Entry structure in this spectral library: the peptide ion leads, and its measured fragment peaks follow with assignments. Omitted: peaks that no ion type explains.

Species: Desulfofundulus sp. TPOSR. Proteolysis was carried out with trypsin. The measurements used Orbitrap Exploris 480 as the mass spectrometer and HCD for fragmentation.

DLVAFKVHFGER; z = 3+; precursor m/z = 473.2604
175.120 5 y1+
201.124 100 a2+
229.119 21 b2+
436.743 1 y7++
508.257 2 y4+
510.276 2 y8++
545.795 4 y9++
595.328 4 y10++
645.312 4 y5+
674.386 3 b6+
744.381 3 y6+
Posterior probability: 99%

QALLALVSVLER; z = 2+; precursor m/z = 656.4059
172.109 17 a2+
175.119 10 y1+
182.094 16 b2-H2O+
200.103 38 b2+
295.179 18 b3-H2O+
298.213 9 ALL internal
313.186 37 b3+
408.261 11 y7++
409.247 18 b4-NH3+
479.303 14 b5-H2O+
480.285 14 b5-NH3+
516.317 7 y4+
603.349 44 y5+
647.405 35 p-H2O++
702.415 56 y6+
815.500 73 y7+
886.539 100 y8+
999.623 57 y9+
1112.704 42 y10+
Posterior probability: 99%